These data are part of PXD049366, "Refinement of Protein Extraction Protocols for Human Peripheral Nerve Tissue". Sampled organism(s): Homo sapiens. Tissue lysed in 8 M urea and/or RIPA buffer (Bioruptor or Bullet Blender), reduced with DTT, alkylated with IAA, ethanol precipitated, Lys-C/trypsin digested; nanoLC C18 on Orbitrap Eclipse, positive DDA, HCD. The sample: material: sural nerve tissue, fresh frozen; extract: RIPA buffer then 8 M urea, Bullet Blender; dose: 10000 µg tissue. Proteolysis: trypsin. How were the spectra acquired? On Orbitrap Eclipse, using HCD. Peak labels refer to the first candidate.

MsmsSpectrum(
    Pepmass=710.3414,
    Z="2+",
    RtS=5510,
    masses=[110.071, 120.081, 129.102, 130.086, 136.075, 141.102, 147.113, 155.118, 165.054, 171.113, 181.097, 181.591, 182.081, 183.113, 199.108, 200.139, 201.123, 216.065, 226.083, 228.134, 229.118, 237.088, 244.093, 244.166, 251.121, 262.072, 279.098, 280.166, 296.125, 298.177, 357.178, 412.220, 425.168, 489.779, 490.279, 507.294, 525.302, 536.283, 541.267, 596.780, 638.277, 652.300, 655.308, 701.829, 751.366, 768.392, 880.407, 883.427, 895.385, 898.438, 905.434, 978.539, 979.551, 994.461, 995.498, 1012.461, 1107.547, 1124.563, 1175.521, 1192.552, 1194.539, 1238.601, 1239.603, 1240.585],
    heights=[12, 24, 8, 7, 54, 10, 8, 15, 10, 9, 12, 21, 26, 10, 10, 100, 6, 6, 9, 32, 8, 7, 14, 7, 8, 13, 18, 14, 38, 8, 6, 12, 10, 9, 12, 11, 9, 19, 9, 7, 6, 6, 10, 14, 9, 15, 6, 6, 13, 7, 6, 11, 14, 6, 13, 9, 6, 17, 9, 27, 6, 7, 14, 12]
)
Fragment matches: y1 182.08; y2 296.13; y3 425.17; y5 652.30; y7 895.39; y8 994.46; y10 1192.55; b2 228.13; b5 525.30; b7 768.39; b10 1124.56; b11 1238.60; y2-NH3 279.10; y10-NH3 1175.52; b5-H2O 507.29; b7-NH3 751.37; b10-NH3 1107.55; a2 200.14; p-NH3++ 701.83; internal PT-CO 171.11; internal PT-H2O 181.10; internal TV-H2O 183.11; internal PT 199.11; internal TV 201.12; internal NE-H2O 226.08; internal NE 244.09; internal PTV-H2O 280.17; internal PTV 298.18; internal ENL 357.18; internal PTVN 412.22; internal PTVNE 541.27; internal PTVNEN 655.31; immonium Y 136.08
Leading candidate: NIPTVNENLENY, 99%
Modifications: none; Formula: C61H94N16O23; Theoretical neutral mass: 1418.6678 Da; Mass error: +0.3 ppm; Explained intensity: 64%; Backbone bonds with an ion: 7 of 11; Protein match: Lumican (LUM, P51884); Location: 268-279; Protein's organism: Homo sapiens; Residues the ladder does not order: N1-I2, P3-T4, N6-E7, N8-L9